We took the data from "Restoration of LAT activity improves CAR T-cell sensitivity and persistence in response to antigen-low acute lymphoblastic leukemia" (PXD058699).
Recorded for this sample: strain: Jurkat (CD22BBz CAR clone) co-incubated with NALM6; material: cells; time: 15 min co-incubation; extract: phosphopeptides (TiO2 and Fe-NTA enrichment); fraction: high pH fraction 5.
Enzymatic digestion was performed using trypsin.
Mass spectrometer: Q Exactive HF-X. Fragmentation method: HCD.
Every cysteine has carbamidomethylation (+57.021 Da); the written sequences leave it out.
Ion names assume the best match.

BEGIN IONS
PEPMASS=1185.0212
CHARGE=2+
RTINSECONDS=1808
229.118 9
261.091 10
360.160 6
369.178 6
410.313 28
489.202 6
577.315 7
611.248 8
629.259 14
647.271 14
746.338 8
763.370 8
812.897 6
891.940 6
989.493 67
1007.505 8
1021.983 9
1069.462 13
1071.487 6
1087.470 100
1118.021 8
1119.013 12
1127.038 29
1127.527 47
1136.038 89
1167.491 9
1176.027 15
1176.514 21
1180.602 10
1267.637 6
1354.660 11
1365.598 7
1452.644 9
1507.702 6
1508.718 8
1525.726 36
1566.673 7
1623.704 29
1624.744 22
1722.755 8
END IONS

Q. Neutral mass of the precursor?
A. The neutral mass is 2368.028 Da, from (m/z − 1.00728) × 2.

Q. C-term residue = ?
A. Lysine (K).

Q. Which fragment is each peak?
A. 410.313 y3 +PR[Label:13C(6)]K[Label:2H(4)]; 577.315 y4 +S[Phospho]; 1365.598 y12; 1452.644 y13 +S; 1566.673 y14 +N; 1623.704 y15 +G; 1722.755 y16 +V; 229.118 b2 +EV; 360.160 b3 +M; 489.202 b4 +E; 647.271 b6 +SA; 746.338 b7 +V; 1180.602 y11-H3PO4; 1267.637 y12-H3PO4; 1354.660 y13-H3PO4; 1525.726 y15-H3PO4; 763.370 y15-H3PO4++; 812.897 y16-H3PO4++; 891.940 y18-H3PO4++; 1021.983 y20-H3PO4++; 629.259 b6-H2O; 1136.038 p-H3PO4++; 1176.027 p-H2O++; 1176.514 p-NH3++; 261.091 int(ME)

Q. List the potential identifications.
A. EVMESAVGNSSGSGQNEES[Phospho]PR[Label:13C(6)]K[Label:2H(4)]
Probability correct: 98%

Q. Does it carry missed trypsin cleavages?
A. None.

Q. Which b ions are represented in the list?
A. b2, b3, b4, b6 and b7.